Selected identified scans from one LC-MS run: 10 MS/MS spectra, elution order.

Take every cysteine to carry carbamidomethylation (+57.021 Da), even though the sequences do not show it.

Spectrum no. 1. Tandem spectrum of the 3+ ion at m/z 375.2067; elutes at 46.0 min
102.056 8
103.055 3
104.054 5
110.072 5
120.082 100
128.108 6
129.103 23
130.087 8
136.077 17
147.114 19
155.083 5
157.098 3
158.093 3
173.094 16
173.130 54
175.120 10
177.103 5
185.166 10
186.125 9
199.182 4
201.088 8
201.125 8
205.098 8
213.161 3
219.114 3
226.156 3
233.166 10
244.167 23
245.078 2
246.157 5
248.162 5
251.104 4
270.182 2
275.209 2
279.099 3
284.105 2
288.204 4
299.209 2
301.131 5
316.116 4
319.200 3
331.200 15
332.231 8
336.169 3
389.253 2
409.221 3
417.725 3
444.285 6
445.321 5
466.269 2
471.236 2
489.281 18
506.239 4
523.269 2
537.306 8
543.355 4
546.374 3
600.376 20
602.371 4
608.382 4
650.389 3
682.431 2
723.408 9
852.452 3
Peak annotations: imm(E) = 102.056; y(1)-H2O = 129.103; y(1)-NH3 = 130.087; imm(Y) = 136.077; y(1) = 147.114; a(2) = 173.130; b(2) = 201.125; a(3) = 244.167; y(2) = 275.209; internal-LGK = 299.209; internal-AED = 316.116; y(3) = 332.231; y(7)-H2O++ = 417.725; y(5) = 608.382; y(6) = 723.408; y(7) = 852.452
Candidates, best first:
1) SIAEDYLGKK | confident, 99%
Theoretical neutral mass: 1122.5921 Da
Precursor error: +5.5 ppm
Share of listed intensity explained: 35%
Organism: Candida albicans
Measured neutral mass: 1122.598 Da
Another precursor seems to contribute: FGVISPK/2 at m/z 374.23, with b(2) = 205.098; y(3) = 331.200; y(4) = 444.285; y(5) = 543.355; y(6) = 600.376

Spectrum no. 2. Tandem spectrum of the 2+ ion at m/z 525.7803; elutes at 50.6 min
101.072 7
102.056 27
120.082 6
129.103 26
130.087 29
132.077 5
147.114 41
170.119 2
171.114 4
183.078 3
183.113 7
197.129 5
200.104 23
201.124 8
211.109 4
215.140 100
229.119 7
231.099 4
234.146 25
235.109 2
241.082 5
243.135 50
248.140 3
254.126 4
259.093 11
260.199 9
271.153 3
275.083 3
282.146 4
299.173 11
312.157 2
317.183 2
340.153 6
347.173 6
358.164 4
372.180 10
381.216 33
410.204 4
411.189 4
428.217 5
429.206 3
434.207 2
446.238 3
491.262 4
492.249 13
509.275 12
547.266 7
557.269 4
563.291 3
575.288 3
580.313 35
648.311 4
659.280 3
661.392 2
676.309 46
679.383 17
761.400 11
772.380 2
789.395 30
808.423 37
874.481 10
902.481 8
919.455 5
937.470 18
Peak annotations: imm(Q) = 101.072; imm(E) = 102.056; imm(F) = 120.082; y(1)-H2O = 129.103; y(1)-NH3 = 130.087; y(1) = 147.114; internal-VA = 171.114; internal-AQ = 200.104; internal-EV-CO = 201.124; internal-EV-H2O = 211.109; a(2) = 215.140; internal-EV = 229.119; internal-EE-CO = 231.099; y(2) = 234.146; internal-FS = 235.109; internal-EE-H2O = 241.082; b(2) = 243.135; internal-EE = 259.093; y(5)-NH3++ = 282.146; internal-VAQ = 299.173; internal-EEV-H2O = 340.153; internal-AQF = 347.173; internal-EEV = 358.164; b(3) = 372.180; y(3) = 381.216; internal-EVAQ = 428.217; internal-AQFS = 434.207; y(4)-H2O = 491.262; y(4)-NH3 = 492.249; y(4) = 509.275; y(5)-NH3 = 563.291; y(5) = 580.313; y(6) = 679.383; y(7) = 808.423; y(8)-H2O = 919.455; y(8) = 937.470
Candidates, best first:
1) LEEVAQFSK | confident, 99%
Theoretical neutral mass: 1049.5393 Da
Precursor error: +6.4 ppm
Share of listed intensity explained: 76%
Organism: Candida albicans
Measured neutral mass: 1049.546 Da

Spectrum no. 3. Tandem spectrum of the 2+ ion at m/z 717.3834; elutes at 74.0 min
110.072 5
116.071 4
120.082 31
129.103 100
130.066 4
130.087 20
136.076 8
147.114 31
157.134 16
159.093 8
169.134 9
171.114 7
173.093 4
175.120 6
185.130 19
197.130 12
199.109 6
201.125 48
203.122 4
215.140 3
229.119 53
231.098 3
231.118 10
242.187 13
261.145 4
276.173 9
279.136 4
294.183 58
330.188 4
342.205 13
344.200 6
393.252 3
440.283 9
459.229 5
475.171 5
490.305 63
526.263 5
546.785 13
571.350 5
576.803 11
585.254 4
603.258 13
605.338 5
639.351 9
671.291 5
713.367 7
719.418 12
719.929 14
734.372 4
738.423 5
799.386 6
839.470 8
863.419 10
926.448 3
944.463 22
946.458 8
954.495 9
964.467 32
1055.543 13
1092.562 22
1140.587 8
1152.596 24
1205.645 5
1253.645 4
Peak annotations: imm(F) = 120.082; y(1)-H2O = 129.103; y(1)-NH3 = 130.087; y(1) = 147.114; internal-PV-CO = 169.134; internal-PV = 197.130; a(2) = 201.125; b(2) = 229.119; internal-TE = 231.098; internal-IK = 242.187; y(2)-H2O = 276.173; y(2) = 294.183; b(3) = 342.205; internal-PVF = 344.200; y(3) = 393.252; internal-DPVF = 459.229; internal-TEED = 475.171; y(4) = 490.305; y(9)++ = 546.785; b(5) = 571.350; y(5) = 605.338; y(6) = 734.372; y(7) = 863.419; b(8)-H2O = 926.448; b(8) = 944.463; y(8)-H2O = 946.458; y(8) = 964.467; y(9) = 1092.562; b(10) = 1140.587; y(10) = 1205.645
Candidates, best first:
1) DLIKTEEDPVFK | confident, 99%
Theoretical neutral mass: 1432.7450 Da
Precursor error: +5.1 ppm
Share of listed intensity explained: 69%
Organism: Candida albicans
Measured neutral mass: 1432.752 Da

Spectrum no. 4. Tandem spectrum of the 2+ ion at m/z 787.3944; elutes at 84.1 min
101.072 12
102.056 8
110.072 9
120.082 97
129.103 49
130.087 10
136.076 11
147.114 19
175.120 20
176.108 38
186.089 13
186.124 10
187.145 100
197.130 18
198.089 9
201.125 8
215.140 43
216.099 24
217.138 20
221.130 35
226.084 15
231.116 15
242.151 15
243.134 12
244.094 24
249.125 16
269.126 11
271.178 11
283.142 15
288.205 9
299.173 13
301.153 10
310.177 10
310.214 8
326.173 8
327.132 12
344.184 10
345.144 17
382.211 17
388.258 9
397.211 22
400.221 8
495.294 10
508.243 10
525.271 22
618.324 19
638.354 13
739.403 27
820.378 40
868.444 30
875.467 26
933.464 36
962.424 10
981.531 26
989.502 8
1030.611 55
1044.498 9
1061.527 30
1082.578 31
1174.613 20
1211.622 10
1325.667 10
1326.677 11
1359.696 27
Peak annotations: imm(Q) = 101.072; imm(E) = 102.056; imm(F) = 120.082; y(1)-H2O = 129.103; y(1)-NH3 = 130.087; imm(Y) = 136.076; y(1) = 147.114; a(2) = 221.130; b(2)-H2O = 231.116; b(2) = 249.125; y(2) = 310.177; internal-ETL-H2O = 326.173; internal-TNE-H2O = 327.132; internal-ETL = 344.184; internal-TNE = 345.144; y(3) = 397.211; y(4)-NH3 = 508.243; y(4) = 525.271; y(5) = 638.354; y(6) = 739.403; y(7) = 868.444; y(8) = 981.531; y(9) = 1082.578; y(10) = 1211.622; y(11) = 1325.667; y(11) M+1 = 1326.677
Candidates, best first:
1) FTNETLETIQSYK | confident, 99%
Theoretical neutral mass: 1572.7672 Da
Precursor error: +4.5 ppm
Share of listed intensity explained: 41%
Organism: Candida albicans
Measured neutral mass: 1572.774 Da
Another precursor seems to contribute: TIGGALQISDNSELR/2 at m/z 787.42, with y(1) = 175.120; b(2) = 215.140; y(2) = 288.205; b(5) = 400.221; y(5) = 618.324; y(8) = 933.464; y(9) = 1061.527; y(10) = 1174.613; y(13) = 1359.696

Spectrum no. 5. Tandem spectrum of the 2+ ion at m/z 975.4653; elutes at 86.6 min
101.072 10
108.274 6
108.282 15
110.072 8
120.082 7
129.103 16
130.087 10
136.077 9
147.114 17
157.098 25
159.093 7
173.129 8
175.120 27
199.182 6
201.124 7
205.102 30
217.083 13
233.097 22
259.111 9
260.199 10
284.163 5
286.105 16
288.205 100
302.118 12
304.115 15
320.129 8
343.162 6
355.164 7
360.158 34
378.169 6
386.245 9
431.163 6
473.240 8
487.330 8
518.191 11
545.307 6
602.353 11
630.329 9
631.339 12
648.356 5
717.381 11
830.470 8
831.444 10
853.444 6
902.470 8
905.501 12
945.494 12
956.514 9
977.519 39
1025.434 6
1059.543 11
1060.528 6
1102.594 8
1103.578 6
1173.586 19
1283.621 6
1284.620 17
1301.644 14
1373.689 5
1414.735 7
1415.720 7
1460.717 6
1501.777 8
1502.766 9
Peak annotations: imm(Q) = 101.072; y(1)-H2O = 129.103; y(1)-NH3 = 130.087; y(1) = 147.114; a(2) = 205.102; b(2) = 233.097; y(2) = 260.199; internal-SES-H2O = 286.105; b(3)-H2O = 302.118; internal-SES = 304.115; b(3) = 320.129; internal-NDL = 343.162; b(4)-H2O = 431.163; y(4) = 487.330; b(5)-H2O = 518.191; y(5) = 602.353; y(6) = 717.381; y(7) = 830.470; y(8) = 945.494; y(9) = 1059.543; y(10) = 1173.586; y(11)-H2O = 1283.621; y(11)-NH3 = 1284.620; y(11) = 1301.644; y(12) = 1414.735; y(13) = 1501.777
Candidates, best first:
1) TMSESIQNNDLDDNLIK | confident, 99%
Theoretical neutral mass: 1948.9048 Da
Precursor error: +5.8 ppm
Share of listed intensity explained: 40%
Organism: Candida albicans
Measured neutral mass: 1948.916 Da

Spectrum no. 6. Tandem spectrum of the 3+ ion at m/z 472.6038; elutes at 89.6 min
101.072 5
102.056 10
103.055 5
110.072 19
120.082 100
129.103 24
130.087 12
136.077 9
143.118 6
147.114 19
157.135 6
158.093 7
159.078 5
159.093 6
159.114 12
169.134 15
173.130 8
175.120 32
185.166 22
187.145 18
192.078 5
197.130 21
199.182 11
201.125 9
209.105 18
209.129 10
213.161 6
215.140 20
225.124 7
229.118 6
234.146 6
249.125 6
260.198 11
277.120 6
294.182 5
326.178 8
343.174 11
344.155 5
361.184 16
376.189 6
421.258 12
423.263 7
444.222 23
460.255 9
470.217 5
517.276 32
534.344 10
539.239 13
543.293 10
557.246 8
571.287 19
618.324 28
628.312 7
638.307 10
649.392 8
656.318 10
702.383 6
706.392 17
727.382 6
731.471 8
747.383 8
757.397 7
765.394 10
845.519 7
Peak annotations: imm(E) = 102.056; imm(F) = 120.082; y(1)-H2O = 129.103; y(1)-NH3 = 130.087; y(1) = 147.114; y(3)++ = 187.145; y(2) = 260.198; b(3) = 343.174; internal-VEF = 376.189; y(7)++ = 423.263; a(5) = 543.293; b(5) = 571.287; y(5) = 649.392; y(7) = 845.519
Candidates, best first:
1) RGEEVPVEFIIK | confident, 99%
Theoretical neutral mass: 1414.7820 Da
Precursor error: +5.3 ppm
Share of listed intensity explained: 32%
Organism: Candida albicans
Measured neutral mass: 1414.790 Da

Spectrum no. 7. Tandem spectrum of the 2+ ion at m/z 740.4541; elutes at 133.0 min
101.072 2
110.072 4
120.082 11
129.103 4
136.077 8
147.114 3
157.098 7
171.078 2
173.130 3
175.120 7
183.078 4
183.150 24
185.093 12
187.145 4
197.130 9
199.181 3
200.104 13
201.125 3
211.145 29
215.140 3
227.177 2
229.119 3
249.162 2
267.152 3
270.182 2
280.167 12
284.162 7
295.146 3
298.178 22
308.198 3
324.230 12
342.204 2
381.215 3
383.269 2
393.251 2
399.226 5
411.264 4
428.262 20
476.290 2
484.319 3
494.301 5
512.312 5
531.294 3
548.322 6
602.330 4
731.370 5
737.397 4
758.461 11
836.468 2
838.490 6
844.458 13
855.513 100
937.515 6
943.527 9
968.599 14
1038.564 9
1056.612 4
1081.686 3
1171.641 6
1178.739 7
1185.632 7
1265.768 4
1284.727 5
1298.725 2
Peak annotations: imm(Y) = 136.077; internal-SP-CO = 157.098; y(1) = 175.120; internal-PI-CO = 183.150; internal-SP = 185.093; a(2) = 187.145; b(2)-H2O = 197.130; internal-IL-CO = 199.181; internal-PI = 211.145; b(2) = 215.140; internal-IL = 227.177; internal-SPI-H2O = 280.167; b(3)-H2O = 284.162; internal-SPI = 298.178; internal-LPP = 308.198; internal-PIL = 324.230; b(4)-H2O = 381.215; b(4) = 399.226; internal-SPIL = 411.264; y(7)++ = 428.262; y(8)-NH3++ = 476.290; a(5) = 484.319; b(5)-H2O = 494.301; b(5) = 512.312; y(4)-NH3 = 531.294; y(4) = 548.322; y(6) = 758.461; y(7)-NH3 = 838.490; y(7) = 855.513; y(8) = 968.599; y(9) = 1081.686; y(10) = 1178.739; y(11) = 1265.768
Candidates, best first:
1) ITSPILPPLPLYR | confident, 99%
Theoretical neutral mass: 1478.8861 Da
Precursor error: +5.1 ppm
Share of listed intensity explained: 72%
Organism: Candida albicans
Measured neutral mass: 1478.894 Da

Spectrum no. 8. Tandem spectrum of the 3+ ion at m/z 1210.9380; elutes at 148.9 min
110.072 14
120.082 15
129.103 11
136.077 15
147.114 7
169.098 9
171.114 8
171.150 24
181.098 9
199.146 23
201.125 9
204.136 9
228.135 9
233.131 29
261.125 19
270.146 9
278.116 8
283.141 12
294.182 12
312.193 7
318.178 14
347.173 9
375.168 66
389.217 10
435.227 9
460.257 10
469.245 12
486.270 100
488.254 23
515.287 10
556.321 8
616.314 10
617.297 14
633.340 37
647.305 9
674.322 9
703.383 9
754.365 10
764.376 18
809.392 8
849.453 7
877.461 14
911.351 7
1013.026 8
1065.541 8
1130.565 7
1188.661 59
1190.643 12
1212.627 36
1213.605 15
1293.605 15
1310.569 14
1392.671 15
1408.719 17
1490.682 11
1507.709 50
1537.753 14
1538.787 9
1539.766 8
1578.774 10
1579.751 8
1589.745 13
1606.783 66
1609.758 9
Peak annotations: imm(H) = 110.072; imm(F) = 120.082; y(1)-H2O = 129.103; imm(Y) = 136.077; y(1) = 147.114; internal-PA = 169.098; internal-VA = 171.114; a(2) = 171.150; b(2) = 199.146; y(2) = 204.136; internal-NI = 228.135; internal-PY-CO = 233.131; internal-PY = 261.125; internal-YN = 278.116; internal-PAN = 283.141; internal-PTL-H2O = 294.182; internal-PTL = 312.193; y(3) = 318.178; internal-PYN = 375.168; y(4) = 389.217; y(5)-NH3 = 469.245; y(5) = 486.270; internal-PYNI = 488.254; internal-PTLLM = 556.321; y(6)-NH3 = 616.314; internal-PYNIE = 617.297; y(6) = 633.340; b(12)++ = 647.305; internal-PYNIEG = 674.322; b(14)++ = 754.365; y(7) = 764.376; b(8) = 849.453; y(8) = 877.461; y(18)++ = 1013.026; y(11) = 1188.661; b(12) = 1293.605; b(13) = 1392.671; y(13) = 1408.719; b(14)-NH3 = 1490.682; b(14) = 1507.709; y(14) = 1537.753; b(15)-NH3 = 1589.745; b(15) = 1606.783
Candidates, best first:
1) VVVADIDHTNNDVDVPYNIEGYPTLLMFPANGK | confident, 99%
Theoretical neutral mass: 3629.7712 Da
Precursor error: +5.8 ppm
Share of listed intensity explained: 79%
Organism: Candida albicans
Measured neutral mass: 3629.792 Da

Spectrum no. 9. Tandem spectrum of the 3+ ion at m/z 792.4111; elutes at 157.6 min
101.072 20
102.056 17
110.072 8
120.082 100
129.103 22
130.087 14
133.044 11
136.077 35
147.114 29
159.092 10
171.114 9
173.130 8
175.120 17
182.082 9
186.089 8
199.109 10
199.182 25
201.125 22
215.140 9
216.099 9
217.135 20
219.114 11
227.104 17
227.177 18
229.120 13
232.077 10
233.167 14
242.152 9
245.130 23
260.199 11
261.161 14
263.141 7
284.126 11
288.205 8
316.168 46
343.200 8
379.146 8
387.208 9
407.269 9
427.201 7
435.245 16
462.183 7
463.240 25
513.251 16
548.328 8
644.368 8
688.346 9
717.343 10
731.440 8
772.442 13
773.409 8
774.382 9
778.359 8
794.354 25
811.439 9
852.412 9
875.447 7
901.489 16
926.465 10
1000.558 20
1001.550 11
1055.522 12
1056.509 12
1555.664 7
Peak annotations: imm(Q) = 101.072; imm(E) = 102.056; imm(F) = 120.082; y(1) = 175.120; a(2) = 199.182; b(2) = 227.177; y(2) = 288.205; y(5) = 644.368; y(6) = 772.442; y(7) = 901.489; y(8) = 1000.558
Candidates, best first:
1) ILEMGQQAFEDIVEQNEILR | fairly confident, 90%
Theoretical neutral mass: 2374.1839 Da
Precursor error: +11.6 ppm
Share of listed intensity explained: 28%
Organism: Candida albicans
Measured neutral mass: 2374.211 Da
Another precursor seems to contribute: ILCAFTLPEGSEEDFQEFLK/3 at m/z 791.72, with y(1) = 147.114; y(2) = 260.199; b(3) = 387.208; y(3) = 407.269; y(6) = 811.439; y(7) = 926.465

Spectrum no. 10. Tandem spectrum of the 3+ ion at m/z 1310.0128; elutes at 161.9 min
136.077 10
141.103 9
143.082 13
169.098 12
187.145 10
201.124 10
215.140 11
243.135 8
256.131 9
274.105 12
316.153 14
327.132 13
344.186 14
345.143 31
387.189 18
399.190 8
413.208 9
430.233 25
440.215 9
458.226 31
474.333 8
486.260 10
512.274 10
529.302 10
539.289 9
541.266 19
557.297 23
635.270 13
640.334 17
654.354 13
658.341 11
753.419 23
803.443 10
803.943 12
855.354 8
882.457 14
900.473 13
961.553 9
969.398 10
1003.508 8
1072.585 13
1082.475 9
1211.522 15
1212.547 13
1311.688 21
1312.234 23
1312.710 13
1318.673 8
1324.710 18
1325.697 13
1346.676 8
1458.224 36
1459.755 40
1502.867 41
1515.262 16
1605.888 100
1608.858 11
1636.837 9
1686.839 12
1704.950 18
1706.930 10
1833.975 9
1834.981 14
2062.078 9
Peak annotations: imm(Y) = 136.077; internal-PA-CO = 141.103; b(2) = 143.082; internal-PA = 169.098; y(3)++ = 187.145; internal-VT = 201.124; internal-TI = 215.140; internal-IE = 243.135; internal-PAS = 256.131; internal-ASD = 274.105; internal-SDL = 316.153; b(4)-H2O = 327.132; internal-TIE = 344.186; b(4) = 345.143; internal-EKE = 387.189; a(5) = 430.233; b(5)-H2O = 440.215; b(5) = 458.226; y(4) = 474.333; a(6) = 529.302; b(6)-H2O = 539.289; b(6) = 557.297; internal-PASSYE = 635.270; b(7)-H2O = 640.334; b(7) = 658.341; b(8)-H2O = 753.419; y(14)++ = 803.443; y(14)++ M+1 = 803.943; b(9)-H2O = 882.457; b(9) = 900.473; y(8) = 961.553; y(9)-H2O = 1072.585; y(11) = 1324.710; y(26)++ = 1458.224; y(14) = 1605.888; b(17)-H2O = 1686.839; y(15) = 1704.950; y(16) = 1833.975; y(16) M+1 = 1834.981
Candidates, best first:
1) AASDLVTIELPASSYEGYNLEVPALSFETEKETLLK | fairly confident, 90%
Theoretical neutral mass: 3926.9929 Da
Precursor error: +6.0 ppm
Share of listed intensity explained: 65%
Organism: Candida albicans
Measured neutral mass: 3927.017 Da

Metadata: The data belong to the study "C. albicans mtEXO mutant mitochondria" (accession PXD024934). This sample is of Candida albicans origin. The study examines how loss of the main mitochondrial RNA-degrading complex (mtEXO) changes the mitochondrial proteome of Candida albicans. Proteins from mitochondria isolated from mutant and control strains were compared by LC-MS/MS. Sample conditions: material: isolated mitochondria; extract: FASP trypsin digest. Proteins were digested with trypsin. MS2 spectra: HCD, acquired on LTQ Orbitrap Elite.